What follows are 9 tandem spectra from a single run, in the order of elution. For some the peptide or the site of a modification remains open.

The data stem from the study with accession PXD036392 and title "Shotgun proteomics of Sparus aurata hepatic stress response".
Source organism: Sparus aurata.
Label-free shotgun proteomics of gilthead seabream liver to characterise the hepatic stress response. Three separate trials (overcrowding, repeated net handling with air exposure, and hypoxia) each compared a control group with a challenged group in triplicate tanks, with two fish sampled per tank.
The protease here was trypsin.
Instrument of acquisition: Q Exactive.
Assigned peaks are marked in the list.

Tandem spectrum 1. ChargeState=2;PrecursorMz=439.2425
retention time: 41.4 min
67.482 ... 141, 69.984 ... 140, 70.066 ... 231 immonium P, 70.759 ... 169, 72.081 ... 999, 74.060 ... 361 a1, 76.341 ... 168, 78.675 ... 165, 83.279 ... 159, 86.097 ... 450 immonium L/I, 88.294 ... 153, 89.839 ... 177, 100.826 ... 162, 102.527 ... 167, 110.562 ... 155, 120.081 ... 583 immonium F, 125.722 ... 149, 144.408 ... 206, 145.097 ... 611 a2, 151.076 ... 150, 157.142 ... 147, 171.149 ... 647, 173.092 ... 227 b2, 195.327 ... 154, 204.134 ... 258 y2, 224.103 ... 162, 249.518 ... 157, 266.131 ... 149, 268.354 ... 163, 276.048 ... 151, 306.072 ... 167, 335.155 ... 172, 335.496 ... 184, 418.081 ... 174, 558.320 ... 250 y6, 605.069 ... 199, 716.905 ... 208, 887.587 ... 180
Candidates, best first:
1. TAFGSPIGK (probable, 90%)
Modifications: none
Elemental formula: C40H64N10O12
Intensity explained: 32%
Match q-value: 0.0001
Precursor neutral mass: 876.470 Da
Order not fixed by the main ion series: T1-A2, G4-I7, G8-K9

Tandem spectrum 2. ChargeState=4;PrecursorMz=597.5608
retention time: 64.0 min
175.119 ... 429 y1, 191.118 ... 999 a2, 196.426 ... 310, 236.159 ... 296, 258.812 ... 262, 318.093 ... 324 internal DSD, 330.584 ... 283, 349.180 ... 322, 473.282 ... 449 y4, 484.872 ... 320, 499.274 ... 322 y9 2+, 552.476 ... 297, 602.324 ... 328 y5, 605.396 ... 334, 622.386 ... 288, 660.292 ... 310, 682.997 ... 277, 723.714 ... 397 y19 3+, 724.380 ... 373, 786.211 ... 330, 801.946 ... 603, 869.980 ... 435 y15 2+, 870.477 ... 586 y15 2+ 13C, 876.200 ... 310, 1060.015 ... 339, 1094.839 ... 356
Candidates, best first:
1. AFDSDIHTLRPHPGQIEVAQR (probable, 90%)
Modifications: none
Elemental formula: C104H163N33O32
Intensity explained: 43%
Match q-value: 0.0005
Precursor neutral mass: 2386.214 Da
Order not fixed by the main ion series: A1-F2, D3-I6, H7-H12, P13-I16, V18-Q20

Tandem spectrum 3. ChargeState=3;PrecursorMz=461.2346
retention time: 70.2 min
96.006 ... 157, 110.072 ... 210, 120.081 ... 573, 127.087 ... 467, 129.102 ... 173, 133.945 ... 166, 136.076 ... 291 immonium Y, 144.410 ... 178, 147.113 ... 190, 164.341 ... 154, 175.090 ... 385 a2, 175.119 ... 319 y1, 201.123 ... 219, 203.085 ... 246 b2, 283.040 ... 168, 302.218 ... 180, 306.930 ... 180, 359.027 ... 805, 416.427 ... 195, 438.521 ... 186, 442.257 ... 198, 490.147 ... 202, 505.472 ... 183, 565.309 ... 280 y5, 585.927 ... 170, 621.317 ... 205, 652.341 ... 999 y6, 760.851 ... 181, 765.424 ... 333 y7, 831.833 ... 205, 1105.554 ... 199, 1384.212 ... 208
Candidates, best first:
1. AMAANSALSGYGIR (probable, 90%)
Modifications: none
Elemental formula: C58H96N18O19S
Intensity explained: 32%
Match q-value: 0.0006
Precursor neutral mass: 1380.682 Da
Order not fixed by the main ion series: A1-M2, A3-A7, G10-I13

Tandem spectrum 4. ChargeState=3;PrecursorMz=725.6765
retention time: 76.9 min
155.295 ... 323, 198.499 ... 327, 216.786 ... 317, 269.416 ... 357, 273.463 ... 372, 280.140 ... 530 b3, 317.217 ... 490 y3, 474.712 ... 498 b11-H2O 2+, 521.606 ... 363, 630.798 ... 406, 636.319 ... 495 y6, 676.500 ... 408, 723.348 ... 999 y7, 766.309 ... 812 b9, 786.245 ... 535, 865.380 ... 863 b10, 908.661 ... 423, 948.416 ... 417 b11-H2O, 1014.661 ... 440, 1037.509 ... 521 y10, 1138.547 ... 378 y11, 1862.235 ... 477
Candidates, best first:
1. AAHEGGADGVTATNTVSGMMGLK (probable, 90%)
Modifications: none
Elemental formula: C88H147N27O33S2
Intensity explained: 56%
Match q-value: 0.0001
Precursor neutral mass: 2174.008 Da
Order not fixed by the main ion series: A1-H3, E4-G9, T11-A12, N14-V16, G18-M20, G21-K23

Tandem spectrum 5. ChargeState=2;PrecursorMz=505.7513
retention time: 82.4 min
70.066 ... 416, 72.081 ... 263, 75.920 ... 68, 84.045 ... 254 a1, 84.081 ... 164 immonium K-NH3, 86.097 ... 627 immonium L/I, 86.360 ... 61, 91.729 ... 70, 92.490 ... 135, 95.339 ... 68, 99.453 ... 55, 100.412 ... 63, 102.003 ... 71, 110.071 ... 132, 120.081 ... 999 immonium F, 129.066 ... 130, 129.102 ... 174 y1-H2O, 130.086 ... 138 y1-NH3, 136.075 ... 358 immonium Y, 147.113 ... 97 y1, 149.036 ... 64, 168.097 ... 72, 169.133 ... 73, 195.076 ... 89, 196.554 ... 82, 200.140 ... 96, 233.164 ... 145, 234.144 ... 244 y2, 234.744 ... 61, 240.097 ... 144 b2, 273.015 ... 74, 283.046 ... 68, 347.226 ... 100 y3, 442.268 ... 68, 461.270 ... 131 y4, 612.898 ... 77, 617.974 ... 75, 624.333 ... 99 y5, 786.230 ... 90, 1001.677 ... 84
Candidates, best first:
1. (-17.03)-QQFYNLSK (confident, 99%)
Modifications: cyclisation to pyroglutamate on the N-terminus
Elemental formula: C47H67N11O14
Intensity explained: 56%
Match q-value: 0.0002
Precursor neutral mass: 1009.488 Da
Order not fixed by the main ion series: Q1-Q2

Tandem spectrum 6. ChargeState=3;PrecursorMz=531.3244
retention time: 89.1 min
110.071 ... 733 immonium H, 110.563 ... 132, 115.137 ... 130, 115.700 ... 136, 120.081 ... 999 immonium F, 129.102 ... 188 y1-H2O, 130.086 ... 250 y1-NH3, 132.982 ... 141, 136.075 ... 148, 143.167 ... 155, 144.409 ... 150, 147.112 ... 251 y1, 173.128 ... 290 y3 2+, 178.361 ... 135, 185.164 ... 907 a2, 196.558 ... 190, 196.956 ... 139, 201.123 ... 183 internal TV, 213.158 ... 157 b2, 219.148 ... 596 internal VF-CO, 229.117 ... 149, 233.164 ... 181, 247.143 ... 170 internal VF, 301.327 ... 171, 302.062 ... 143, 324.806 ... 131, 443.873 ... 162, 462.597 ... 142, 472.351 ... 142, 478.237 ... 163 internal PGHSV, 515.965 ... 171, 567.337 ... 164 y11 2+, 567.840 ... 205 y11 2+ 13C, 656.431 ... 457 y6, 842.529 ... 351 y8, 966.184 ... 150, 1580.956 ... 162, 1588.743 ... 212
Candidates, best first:
1. IVFVPGHSVPLTVVK (probable, 90%)
Modifications: none
Elemental formula: C77H126N18O18
Intensity explained: 64%
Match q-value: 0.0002
Precursor neutral mass: 1590.951 Da
Order not fixed by the main ion series: I1-V2, F3-V4, P5-H7, S8-V9, P10-T12

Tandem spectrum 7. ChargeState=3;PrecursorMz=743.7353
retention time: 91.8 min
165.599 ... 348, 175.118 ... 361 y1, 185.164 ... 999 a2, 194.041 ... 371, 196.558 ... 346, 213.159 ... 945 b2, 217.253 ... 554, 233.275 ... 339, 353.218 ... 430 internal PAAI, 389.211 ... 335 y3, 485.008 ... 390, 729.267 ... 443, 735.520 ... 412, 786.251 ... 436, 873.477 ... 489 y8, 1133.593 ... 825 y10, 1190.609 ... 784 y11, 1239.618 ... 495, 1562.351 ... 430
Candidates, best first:
1. IVNTTSAPAAIGPYSQAVVVDR (probable, 90%)
Modifications: none
Elemental formula: C98H161N27O32
Intensity explained: 53%
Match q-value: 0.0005
Precursor neutral mass: 2228.184 Da
Order not fixed by the main ion series: I1-V2, N3-I11, P13-Y14, S15-V19, V20-D21

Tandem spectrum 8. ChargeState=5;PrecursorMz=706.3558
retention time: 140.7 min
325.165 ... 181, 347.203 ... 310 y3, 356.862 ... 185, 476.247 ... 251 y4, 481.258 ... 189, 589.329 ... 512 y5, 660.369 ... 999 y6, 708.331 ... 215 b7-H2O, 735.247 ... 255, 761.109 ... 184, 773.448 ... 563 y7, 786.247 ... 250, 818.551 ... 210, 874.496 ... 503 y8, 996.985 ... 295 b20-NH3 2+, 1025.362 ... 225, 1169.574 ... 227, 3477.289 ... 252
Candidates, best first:
1. THTEGVTIGNHTPHGQAASIWTEDLTLALETAR (possible, 60%)
Precursor neutral mass: 3526.743 Da

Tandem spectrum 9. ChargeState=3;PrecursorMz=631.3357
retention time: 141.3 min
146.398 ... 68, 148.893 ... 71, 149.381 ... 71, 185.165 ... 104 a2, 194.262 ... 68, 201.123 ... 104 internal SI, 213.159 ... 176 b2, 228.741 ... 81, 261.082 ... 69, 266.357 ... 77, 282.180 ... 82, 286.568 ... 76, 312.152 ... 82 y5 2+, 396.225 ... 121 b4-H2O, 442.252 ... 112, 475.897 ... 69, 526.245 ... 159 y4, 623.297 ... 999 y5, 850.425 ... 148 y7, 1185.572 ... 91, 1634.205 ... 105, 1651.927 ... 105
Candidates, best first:
1. VLNSIVSSLENIPYGMR (probable, 90%)
Modifications: none
Elemental formula: C83H138N22O26S
Intensity explained: 62%
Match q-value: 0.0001
Precursor neutral mass: 1890.985 Da
Order not fixed by the main ion series: V1-L2, N3-E10, N11-I12, Y14-R17